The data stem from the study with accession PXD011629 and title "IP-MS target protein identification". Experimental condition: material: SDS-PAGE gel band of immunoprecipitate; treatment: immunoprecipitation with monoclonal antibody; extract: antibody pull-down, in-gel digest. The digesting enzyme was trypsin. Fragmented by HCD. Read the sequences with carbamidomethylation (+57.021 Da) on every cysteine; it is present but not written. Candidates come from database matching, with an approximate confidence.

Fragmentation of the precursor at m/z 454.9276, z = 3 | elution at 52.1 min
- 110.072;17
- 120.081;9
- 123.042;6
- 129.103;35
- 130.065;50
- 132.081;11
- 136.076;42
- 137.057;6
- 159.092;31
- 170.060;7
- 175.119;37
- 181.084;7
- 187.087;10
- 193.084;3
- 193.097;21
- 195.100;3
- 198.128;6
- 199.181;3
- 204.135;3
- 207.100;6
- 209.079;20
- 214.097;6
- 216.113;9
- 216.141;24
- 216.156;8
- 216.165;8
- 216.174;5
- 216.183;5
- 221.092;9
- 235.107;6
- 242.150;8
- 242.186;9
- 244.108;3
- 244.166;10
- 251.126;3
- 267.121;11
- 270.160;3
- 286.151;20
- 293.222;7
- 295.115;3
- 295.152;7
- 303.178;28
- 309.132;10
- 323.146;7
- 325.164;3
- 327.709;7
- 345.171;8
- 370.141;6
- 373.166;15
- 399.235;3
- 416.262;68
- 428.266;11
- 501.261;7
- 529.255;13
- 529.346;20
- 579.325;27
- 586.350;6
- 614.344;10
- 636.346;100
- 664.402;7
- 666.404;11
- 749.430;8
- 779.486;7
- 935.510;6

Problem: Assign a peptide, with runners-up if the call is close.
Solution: LKWWIGYLQR
P(correct): 99%

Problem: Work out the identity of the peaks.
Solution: imm. Y 136.076, imm. W 159.092, y1 175.119, int(GY-CO) 193.097, int(GY) 221.092, int(LQ) 242.150, b2 242.186, y2-NH3 286.151, y2 303.178, int(WW-CO) 345.171, int(WW) 373.166, y3-NH3 399.235, y3 416.262, b3 428.266, int(KWW) 501.261, y4 579.325, a4 586.350, b4 614.344, y5 636.346, y6 749.430, y7 935.510

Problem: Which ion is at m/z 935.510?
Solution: Identity of m/z 935.510: y7 - the last 7 residues (WIGYLQR), charge 1+.